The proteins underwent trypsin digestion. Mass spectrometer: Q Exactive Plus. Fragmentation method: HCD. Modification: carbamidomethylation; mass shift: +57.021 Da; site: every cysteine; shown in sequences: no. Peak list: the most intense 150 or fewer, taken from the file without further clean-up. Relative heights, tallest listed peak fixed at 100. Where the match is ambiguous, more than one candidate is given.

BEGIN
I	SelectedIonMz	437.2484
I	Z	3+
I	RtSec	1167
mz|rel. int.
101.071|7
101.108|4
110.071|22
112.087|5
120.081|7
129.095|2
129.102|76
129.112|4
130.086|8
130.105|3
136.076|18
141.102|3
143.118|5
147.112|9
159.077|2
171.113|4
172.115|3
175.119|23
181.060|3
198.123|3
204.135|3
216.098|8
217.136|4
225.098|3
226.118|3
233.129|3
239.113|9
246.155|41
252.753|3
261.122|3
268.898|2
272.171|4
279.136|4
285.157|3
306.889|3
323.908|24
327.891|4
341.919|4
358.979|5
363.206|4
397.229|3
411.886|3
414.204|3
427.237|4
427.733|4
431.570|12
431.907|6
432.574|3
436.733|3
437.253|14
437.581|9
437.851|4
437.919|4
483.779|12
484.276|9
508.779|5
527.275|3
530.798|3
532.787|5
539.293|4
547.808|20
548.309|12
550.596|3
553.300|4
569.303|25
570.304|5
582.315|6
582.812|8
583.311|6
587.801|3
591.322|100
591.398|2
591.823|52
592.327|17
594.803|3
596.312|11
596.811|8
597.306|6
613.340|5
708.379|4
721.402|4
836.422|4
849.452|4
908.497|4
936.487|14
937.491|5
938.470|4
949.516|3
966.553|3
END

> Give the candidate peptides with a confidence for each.
KSQLQRPPEAR, 99%

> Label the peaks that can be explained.
175.119: y1, 246.155: y2, 569.303: y5, 285.157: y5 2+, 363.206: y6 2+, 427.237: y7 2+, 966.553: y8, 483.779: y8 2+, 547.808: y9 2+, 591.322: y10 2+, 708.379: y6-NH3, 949.516: y8-NH3, 539.293: y9-NH3 2+, 582.315: y10-H2O 2+, 582.812: y10-NH3 2+, 198.123: b2-H2O, 101.108: a1, 431.570: precursor-NH3 3+, 216.098: internal SQ, 101.071: imm(Q), 112.087: imm(R-NH3), 129.112: imm(R), 431.907: precursor-NH3 3+ isotope, 548.309: y9 2+ isotope, 570.304: y5 isotope, 583.311: y10-NH3 2+ isotope, 591.823: y10 2+ isotope, 592.327: y10 2+ 2nd isotope

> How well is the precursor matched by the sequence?
Calculated m/z: 437.2494; error: -2.2 ppm.

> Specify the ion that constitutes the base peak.
m/z 591.322, ion y10 2+, the last 10 residues (SQLQRPPEAR), charge 2+.